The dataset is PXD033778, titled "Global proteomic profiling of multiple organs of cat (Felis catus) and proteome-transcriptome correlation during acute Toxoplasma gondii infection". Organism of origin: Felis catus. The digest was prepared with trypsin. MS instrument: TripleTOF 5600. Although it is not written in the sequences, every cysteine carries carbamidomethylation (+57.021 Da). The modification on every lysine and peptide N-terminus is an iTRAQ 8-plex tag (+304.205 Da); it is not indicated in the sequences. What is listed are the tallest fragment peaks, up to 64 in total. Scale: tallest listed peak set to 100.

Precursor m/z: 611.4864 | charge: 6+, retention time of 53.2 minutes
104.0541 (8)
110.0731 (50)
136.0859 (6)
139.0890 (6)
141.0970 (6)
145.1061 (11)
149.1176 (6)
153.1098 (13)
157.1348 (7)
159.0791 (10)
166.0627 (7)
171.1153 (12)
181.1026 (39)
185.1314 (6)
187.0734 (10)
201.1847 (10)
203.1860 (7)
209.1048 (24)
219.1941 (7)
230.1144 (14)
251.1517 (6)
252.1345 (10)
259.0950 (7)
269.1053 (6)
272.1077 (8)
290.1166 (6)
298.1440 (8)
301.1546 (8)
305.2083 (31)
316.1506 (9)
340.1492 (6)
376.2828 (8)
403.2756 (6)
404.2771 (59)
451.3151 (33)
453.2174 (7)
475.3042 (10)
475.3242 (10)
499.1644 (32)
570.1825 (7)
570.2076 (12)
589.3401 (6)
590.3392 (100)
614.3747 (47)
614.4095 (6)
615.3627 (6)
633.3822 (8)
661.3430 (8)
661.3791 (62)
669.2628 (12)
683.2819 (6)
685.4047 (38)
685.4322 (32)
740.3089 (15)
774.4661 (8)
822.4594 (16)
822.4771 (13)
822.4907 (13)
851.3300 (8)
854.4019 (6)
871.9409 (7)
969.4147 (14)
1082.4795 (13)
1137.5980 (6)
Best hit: VADALTQAVAHMDDLPTAMSALSDLHAYK
Conf.: 90%
Competing matches: none
Modifications: only the fixed ones
Chemical formula: C146[13C]14H259N41[15N]2O50S2
Monoisotopic mass: 3662.8898 Da
Mass error: -4.1 ppm
Matched intensity: 49%
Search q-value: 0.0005
Order not shown by the fragments: T6-D14, L15-L22, S23-L25
Peaks accounted for: imm(M) = 104.0541, imm(H) = 110.0731, int(TQ) = 230.1144, int(HM) = 269.1053, int(AMS) = 290.1166, int(LSD) = 316.1506, a(1) = 376.2828, b(1) = 404.2771, y(1) = 451.3151, b(2) = 475.3242, b(3) = 590.3392, y(2) = 614.3747, a(4) = 633.3822, b(4) = 661.3791, y(3) = 685.4322, b(5) = 774.4661, y(4) = 822.4771, b(14)^2 = 871.9409, y(7) = 1137.5980